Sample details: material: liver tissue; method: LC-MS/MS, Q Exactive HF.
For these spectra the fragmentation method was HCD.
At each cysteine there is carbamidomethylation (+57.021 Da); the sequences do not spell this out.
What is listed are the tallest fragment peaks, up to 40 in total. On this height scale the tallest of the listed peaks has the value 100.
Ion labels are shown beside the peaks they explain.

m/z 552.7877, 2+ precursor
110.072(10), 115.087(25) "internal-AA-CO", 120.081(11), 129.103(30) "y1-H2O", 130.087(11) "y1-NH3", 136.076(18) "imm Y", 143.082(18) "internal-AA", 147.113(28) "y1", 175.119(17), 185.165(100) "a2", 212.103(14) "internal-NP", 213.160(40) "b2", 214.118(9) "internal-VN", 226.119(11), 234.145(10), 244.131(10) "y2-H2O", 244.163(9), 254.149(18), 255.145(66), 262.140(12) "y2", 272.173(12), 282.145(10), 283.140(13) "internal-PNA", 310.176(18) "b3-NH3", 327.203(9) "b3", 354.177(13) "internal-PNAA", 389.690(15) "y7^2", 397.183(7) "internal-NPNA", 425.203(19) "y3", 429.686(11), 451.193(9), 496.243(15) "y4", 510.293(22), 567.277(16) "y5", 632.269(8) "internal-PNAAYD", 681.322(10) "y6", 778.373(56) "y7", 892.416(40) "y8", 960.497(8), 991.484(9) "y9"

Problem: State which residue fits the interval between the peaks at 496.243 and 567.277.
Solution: It works out to 71.034, which fits alanine (A) (residue mass 71.037).

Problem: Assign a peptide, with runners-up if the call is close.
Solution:
1. IVNPNAAYDK [0.99]

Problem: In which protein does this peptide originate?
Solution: Dynactin subunit 2 (DCTN2, Q13561), residues 47 to 56.

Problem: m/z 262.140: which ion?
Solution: The ion y2 gives the peak at m/z 262.140; it corresponds to the last 2 residues (DK), charge 1+.